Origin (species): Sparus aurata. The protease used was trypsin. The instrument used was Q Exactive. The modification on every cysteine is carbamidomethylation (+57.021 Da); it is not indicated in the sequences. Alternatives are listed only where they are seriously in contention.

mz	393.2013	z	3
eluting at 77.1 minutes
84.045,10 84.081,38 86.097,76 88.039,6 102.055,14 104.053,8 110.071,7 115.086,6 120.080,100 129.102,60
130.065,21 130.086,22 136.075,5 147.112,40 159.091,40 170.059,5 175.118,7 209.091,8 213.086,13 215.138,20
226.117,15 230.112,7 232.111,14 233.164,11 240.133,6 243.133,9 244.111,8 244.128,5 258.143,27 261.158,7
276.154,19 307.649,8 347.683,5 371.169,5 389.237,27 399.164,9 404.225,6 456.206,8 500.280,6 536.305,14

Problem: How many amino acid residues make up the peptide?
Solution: The peptide is 9 residues long.

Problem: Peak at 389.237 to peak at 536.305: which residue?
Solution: The gap is 147.068, which matches phenylalanine (F), residue mass 147.068.

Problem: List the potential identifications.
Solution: DKPDWFLEK [0.99]

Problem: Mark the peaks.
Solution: 84.045 is immonium E-H2O | 84.081 is immonium K-NH3 | 86.097 is immonium L/I | 88.039 is a1 | 102.055 is immonium E | 120.080 is immonium F | 129.102 is y1-H2O | 130.086 is y1-NH3 | 147.112 is y1 | 159.091 is immonium W | 213.086 is int PD | 215.138 is int LE-CO | 226.117 is b2-H2O | 233.164 is int FL-CO | 243.133 is int LE | 244.128 is b2 | 258.143 is y2-H2O | 261.158 is int FL | 276.154 is y2 | 389.237 is y3 | 399.164 is int PDW | 456.206 is b4 | 536.305 is y4

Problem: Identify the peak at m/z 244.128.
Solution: The m/z 244.128 peak is b2, meaning the first 2 residues (DK), charge 1+.

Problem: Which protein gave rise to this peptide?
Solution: Glutathione S-transferase omega (GSTO1, A0A671WJM6), residues 56 to 64.